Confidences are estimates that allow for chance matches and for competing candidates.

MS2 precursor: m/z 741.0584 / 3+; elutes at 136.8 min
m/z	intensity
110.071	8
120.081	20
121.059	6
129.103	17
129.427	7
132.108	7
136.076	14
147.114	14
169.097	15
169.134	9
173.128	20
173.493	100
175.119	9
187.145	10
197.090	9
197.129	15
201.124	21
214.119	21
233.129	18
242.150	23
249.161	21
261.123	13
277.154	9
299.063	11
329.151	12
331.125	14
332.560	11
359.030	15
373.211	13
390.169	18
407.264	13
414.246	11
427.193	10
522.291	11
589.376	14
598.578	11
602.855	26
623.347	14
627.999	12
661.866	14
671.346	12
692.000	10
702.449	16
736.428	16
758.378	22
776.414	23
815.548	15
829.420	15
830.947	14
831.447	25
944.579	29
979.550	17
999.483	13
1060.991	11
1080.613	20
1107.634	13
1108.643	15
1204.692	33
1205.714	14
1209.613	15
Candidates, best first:
* VNDTIQIDLETGK[+58.0055]ITDFIK (75%)
Neutral mass: 2220.153 Da
Fragment annotation:
- y14-NH3^2, 831.447
- b2, 214.119
- y9, 1080.613
- immonium F, 120.081
- y1-H2O, 129.103
- y8, 979.550
- y6, 736.428
- y10, 1209.613
- y5, 623.347
- y11^2, 661.866
- y14-H2O^2, 830.947
- int NDT, 331.125
- y1, 147.114
- y3, 407.264
- b6, 671.346
- b3, 329.151
- y4, 522.291
- b2-NH3, 197.090

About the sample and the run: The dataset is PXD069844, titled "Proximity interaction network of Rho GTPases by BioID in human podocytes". Organism: Homo sapiens. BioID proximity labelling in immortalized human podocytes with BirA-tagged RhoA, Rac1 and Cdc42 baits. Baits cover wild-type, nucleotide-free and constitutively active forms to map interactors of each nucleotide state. Sample conditions: material: immortalized podocytes, streptavidin pulldown. The peptides result from digestion with trypsin. MS/MS acquired on Orbitrap Fusion.